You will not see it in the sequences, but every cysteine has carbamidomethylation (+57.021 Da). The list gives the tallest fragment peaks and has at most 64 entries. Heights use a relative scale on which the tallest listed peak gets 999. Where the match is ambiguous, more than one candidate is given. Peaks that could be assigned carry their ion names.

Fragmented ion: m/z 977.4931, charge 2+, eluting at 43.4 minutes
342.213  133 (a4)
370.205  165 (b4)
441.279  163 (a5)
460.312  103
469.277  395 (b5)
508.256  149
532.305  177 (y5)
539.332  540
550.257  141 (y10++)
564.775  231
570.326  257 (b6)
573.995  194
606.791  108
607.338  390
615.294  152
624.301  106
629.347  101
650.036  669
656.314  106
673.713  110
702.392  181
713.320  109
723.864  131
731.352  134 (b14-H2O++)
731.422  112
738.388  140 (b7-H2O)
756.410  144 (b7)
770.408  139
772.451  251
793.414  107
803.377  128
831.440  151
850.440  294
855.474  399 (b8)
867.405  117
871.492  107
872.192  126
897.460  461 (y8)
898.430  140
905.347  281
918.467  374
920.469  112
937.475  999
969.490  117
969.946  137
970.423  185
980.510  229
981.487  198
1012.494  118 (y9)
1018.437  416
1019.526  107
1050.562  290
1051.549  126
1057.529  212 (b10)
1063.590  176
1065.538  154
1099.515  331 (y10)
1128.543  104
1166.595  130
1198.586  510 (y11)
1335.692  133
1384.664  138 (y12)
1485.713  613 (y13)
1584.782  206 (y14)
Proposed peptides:
#1 AGQIVTWVSDPMHGNTIK (prob. 90%)
Formula: C86H136N24O26S
Calculated monoisotopic mass: 1952.9778 Da
Mass error: -3.2 ppm
Share of listed intensity explained: 34%
Backbone bonds with an ion: 8 of 17
Observed mass: 1952.972 Da
Stretches of unproven order: A1-I4, P11-H13, G14-K18

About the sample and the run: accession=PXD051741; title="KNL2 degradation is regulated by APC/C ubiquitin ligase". The sample was prepared from Arabidopsis thaliana. Recorded for this sample: extract: IgG bead affinity purification, in-gel tryptic digest. Digested with trypsin. Acquisition instrument: maXis.